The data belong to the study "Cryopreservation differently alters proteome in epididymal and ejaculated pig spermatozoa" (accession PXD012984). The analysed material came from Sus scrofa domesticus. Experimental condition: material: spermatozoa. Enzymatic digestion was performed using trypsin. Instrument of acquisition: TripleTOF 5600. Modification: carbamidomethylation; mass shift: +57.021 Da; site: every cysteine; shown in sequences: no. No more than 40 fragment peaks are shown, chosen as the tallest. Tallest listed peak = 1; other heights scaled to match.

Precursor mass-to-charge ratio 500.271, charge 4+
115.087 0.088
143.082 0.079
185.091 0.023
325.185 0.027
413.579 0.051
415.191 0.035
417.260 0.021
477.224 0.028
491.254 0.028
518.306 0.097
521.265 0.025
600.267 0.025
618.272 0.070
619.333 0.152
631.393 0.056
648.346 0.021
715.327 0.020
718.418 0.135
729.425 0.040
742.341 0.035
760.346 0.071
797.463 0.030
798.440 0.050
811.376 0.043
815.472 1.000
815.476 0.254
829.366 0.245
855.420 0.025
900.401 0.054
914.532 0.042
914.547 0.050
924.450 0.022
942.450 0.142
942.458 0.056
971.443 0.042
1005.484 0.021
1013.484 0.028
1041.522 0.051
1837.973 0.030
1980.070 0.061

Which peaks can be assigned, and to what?
y3 +NKR 417.260 | y4 +T 518.306 | y5 +I 631.393 | y6 +S 718.418 | y7 +P 815.472 | y8 +V 914.547 | y11 3+ +PNL 413.579 | y17 3+ 619.333 | b2 +AA 143.082 | b8 760.346 | b10 +PN 971.443 | y7-H2O 797.463 | y7-NH3 798.440 | y17-H2O 1837.973 | b8-H2O 742.341 | b10-H2O 2+ 477.224 | a2 115.087 | internal-PS 185.091 | internal-PNL 325.185

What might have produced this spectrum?
AASGTKEDPNLVPSITNKR
Confidence: 99%

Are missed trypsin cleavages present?
2, located after K6 and K18.

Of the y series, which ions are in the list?
y3, y4, y5, y6, y7, y8, y11 and y17.

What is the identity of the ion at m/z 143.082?
The ion at m/z 143.082 is b2, corresponding to the first 2 residues (AA), charge 1+.

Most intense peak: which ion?
m/z 815.472 is assigned as y7, that is, the last 7 residues (PSITNKR), charge 1+.